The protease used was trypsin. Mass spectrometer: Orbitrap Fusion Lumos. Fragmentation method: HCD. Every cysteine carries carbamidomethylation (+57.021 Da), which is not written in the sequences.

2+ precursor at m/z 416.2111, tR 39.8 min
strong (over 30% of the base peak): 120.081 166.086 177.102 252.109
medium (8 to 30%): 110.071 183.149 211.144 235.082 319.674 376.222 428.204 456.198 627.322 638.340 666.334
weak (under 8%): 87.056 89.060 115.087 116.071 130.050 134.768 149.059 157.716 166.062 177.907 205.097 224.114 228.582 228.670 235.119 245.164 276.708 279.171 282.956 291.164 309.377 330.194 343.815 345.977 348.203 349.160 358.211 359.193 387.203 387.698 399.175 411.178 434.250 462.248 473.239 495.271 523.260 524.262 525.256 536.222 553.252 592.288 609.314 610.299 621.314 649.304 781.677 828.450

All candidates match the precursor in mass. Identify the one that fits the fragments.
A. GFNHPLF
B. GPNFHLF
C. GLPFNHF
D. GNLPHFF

The answer is A, GFNHPLF. The matched b and y ions number 9 for A, 5 for B, 3 for C and 3 for D.

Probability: 0.95
Ion assignments:
  166.086 y1 +F
  279.171 y2 +L
  376.222 y3 +P
  627.322 y5 +NH
  387.698 y6^2 +F
  205.097 b2 +GF
  456.198 b4 +NH
  553.252 b5 +P
  666.334 b6 +L
  358.211 y3-H2O
  495.271 y4-H2O
  610.299 y5-NH3
  536.222 b5-NH3
  649.304 b6-NH3
  177.102 a2
  428.204 a4
  525.256 a5
  638.340 a6
  183.149 int(PL-CO)
  211.144 int(PL)
  224.114 int(NH-CO)
  235.119 int(HP)
  252.109 int(NH)
  348.203 int(HPL)
  349.160 int(NHP)
  399.175 int(FNH)
  462.248 int(NHPL)
  87.056 immonium N
  110.071 immonium H
  120.081 immonium F